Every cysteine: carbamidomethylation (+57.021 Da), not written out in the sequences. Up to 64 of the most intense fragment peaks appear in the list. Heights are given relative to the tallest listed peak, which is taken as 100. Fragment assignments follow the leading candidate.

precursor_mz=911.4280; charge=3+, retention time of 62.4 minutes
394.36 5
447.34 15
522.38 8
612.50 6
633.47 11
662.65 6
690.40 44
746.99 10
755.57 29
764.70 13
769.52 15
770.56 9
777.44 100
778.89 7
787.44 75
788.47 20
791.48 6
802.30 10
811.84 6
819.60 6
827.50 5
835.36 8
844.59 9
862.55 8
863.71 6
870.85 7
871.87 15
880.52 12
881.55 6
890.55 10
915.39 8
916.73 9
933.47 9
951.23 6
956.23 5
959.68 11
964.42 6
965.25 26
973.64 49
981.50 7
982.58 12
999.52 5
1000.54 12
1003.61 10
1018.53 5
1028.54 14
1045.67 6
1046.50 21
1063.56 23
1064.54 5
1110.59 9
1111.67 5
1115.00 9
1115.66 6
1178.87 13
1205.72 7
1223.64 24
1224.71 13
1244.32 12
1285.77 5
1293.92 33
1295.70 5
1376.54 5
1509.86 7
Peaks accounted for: none made
Best candidate: unknown

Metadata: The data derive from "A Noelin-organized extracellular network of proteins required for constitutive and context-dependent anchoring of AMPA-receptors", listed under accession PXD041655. Species in the dataset: Mus musculus and Rattus norvegicus. Sample details: method: Orbitrap Elite, nanoLC-MS/MS, CID top-10, positive; genotype: wild type; treatment: affinity purification with anti-GluA1-4 antibody mix. Proteolytic enzyme: trypsin. Fragmentation by CID. Fragment masses are of low resolution, good to about 0.5 m/z.